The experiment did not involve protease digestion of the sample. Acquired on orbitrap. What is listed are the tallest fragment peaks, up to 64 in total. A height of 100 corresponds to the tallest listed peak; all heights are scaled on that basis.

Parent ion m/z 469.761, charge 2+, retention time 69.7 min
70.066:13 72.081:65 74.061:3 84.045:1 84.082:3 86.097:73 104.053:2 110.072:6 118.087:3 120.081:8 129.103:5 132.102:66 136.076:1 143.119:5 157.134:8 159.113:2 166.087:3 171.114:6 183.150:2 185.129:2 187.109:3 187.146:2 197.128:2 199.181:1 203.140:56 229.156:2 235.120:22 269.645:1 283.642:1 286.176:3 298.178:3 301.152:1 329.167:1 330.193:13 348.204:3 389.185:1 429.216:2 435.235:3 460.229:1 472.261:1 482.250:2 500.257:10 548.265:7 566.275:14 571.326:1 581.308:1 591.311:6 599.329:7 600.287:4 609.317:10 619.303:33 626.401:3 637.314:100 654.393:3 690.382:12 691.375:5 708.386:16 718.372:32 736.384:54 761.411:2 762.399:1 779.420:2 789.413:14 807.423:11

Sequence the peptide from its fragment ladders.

The 2+ precursor at m/z 469.761 corresponds to a neutral mass of 937.507 Da.

Take a proton (1.007) as the start and read the b series from the N-terminus:
b2 235.120: +234.113 = a gap consistent with A + Y, or F + S, or H + P
b3 348.204: +113.084 = L/I
b4 435.235: +87.031 = S
b5 566.275: +131.040 = M
b6 637.314: +71.039 = A
b7 736.384: +99.070 = V
b8 807.423: +71.039 = A
Remainder from the last b ion to MH+ minus water: 113.08 = L/I

Partial sequence: <234.113>LSMAVAL. Any L could be I.

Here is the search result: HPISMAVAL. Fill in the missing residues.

HP accounts for the 234.113 gap (calc. 234.112).
Whole peptide: calculated 937.506 Da, measured 937.507.

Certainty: 99%
What each peak is: 637.314 (b6), 86.097 (imm L/I), 132.102 (y1), 72.081 (imm V), 203.140 (y2), 736.384 (b7), 619.303 (b6-H2O), 718.372 (b7-H2O), 235.120 (b2), 708.386 (a7), 789.413 (b8-H2O), 566.275 (b5), 70.066 (imm P), 330.193 (b3-H2O), 807.423 (b8), 500.257 (internal PISMA), 609.317 (a6), 548.265 (b5-H2O), 110.072 (imm H), 171.114 (internal AV), 143.119 (internal AV-CO), 348.204 (b3), 435.235 (b4), 298.178 (internal PIS), 185.129 (y2-H2O), 779.420 (a8), 104.053 (imm M), 429.216 (internal PISM), 389.185 (internal SMAV), 283.642 (b5²⁺)